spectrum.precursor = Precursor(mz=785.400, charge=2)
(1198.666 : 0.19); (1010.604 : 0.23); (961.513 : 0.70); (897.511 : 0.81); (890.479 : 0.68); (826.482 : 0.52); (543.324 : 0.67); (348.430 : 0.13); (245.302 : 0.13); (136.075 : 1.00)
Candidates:
* SGYSTLASLM[Oxidation]PSIAR - 0.60
* something unlisted - 0.40
Neutral mass: 1568.785 Da
Interpreted peaks: 136.075 = imm Y; 543.324 = y5; 826.482 = y8-CH4SO; 890.479 = y8; 897.511 = y9-CH4SO; 961.513 = y9; 1010.604 = y10-CH4SO

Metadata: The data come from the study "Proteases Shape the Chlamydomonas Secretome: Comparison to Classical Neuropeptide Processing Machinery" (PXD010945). Origin (species): Chlamydomonas reinhardtii. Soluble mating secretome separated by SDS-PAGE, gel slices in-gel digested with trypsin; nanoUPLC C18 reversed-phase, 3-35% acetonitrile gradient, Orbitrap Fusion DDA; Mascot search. The sample: material: soluble secretome of mating gametes; extract: SDS-PAGE gel slice, tryptic digest. Proteolysis was carried out with trypsin. Instrument for these spectra: Orbitrap Fusion.